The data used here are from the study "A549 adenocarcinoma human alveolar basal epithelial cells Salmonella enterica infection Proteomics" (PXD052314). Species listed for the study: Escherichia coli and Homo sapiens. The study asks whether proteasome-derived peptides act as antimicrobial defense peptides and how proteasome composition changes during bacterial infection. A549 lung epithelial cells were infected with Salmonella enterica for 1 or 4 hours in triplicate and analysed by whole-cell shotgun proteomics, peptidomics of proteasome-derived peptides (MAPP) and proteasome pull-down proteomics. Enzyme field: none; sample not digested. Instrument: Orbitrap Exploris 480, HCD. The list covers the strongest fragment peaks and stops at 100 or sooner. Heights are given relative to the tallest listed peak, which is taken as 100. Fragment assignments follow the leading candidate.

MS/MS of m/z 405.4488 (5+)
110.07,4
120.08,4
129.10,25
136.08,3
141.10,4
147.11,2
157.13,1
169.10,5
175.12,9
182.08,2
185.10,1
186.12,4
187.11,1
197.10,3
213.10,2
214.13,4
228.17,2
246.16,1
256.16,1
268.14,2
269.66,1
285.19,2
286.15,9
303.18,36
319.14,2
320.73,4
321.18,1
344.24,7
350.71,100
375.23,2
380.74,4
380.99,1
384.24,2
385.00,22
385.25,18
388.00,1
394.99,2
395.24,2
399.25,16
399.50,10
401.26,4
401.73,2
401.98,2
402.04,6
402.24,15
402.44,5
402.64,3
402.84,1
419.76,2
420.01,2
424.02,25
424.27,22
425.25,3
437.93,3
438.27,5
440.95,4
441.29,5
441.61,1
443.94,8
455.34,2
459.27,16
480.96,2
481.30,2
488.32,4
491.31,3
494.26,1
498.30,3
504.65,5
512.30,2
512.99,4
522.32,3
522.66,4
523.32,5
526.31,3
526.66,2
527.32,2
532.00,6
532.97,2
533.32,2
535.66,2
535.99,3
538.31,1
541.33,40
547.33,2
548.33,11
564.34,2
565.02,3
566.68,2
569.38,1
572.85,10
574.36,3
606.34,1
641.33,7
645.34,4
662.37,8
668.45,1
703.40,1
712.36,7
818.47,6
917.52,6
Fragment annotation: 120.08 (Imm-F), 175.12 (y1), 197.10 (b2-NH3), 214.13 (b2), 256.16 (AIA internal), 286.15 (y2-NH3), 303.18 (y2), 384.24 (b4), 402.04 (p-NH3⁵⁺), 402.24 (y3), 440.95 (b12³⁺), 441.29 (b12³⁺ M+1), 459.27 (y4), 480.96 (y12³⁺), 481.30 (y12³⁺ M+1), 504.65 (y13³⁺), 512.30 (b5), 522.32 (b14³⁺), 522.66 (b14³⁺ M+1), 541.33 (b15³⁺), 547.33 (y14³⁺), 574.36 (b16³⁺), 606.34 (y5), 703.40 (y6)
Proposed peptide: GRIGQAIARRLKPFGVQR
Conf.: 99%
Modifications: none | Chemical formula: C89H155N33O21 | Monoisotopic mass: 2022.2075 Da | Error: +0.0 ppm | Matched intensity: 28% | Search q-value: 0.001 | Protein: Glyoxylate reductase/hydroxypyruvate reductase (GRHPR, Q9UBQ7) | Species: Homo sapiens | Stretches of unproven order: G1-R2, I3-G4, I7-K12